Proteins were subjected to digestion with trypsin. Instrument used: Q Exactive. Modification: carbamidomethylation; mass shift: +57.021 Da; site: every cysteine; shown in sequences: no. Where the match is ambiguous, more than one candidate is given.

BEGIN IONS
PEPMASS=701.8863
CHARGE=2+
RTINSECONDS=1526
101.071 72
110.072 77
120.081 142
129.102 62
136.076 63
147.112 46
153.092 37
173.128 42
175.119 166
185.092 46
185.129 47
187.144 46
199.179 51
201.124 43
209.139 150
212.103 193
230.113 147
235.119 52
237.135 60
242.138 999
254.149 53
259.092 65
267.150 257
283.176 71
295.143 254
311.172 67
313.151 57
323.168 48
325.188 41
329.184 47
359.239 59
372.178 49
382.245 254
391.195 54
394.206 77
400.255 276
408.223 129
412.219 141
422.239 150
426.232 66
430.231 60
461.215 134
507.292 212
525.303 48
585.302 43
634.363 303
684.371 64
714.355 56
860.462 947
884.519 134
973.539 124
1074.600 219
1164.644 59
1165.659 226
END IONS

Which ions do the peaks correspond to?
147.112,y1 +K
400.255,y4 +PGV
634.363,y6 +PH
860.462,y8 +PE
973.539,y9 +I
1074.600,y10 +T
230.113,b3 +GAT
329.184,b4 +V
430.231,b5 +T
129.102,y1-H2O
382.245,y4-H2O
212.103,b3-H2O
311.172,b4-H2O
412.219,b5-H2O
525.303,b6-H2O
101.071,a2
254.149,PGV internal
461.215,PEPH internal
110.072,imm(H)

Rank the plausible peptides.
GATVTIPEPHPGVK - secure

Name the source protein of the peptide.
Oligopeptide transporter, OPT family (MXAN_3356, Q1D720), residues 487 to 500.

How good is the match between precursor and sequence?
Theoretical m/z 701.8881; mass error -2.5 ppm.

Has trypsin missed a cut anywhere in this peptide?
Missed cleavages: none.

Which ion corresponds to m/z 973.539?
The signal at m/z 973.539 is annotated y9: the last 9 residues (IPEPHPGVK), charge 1+.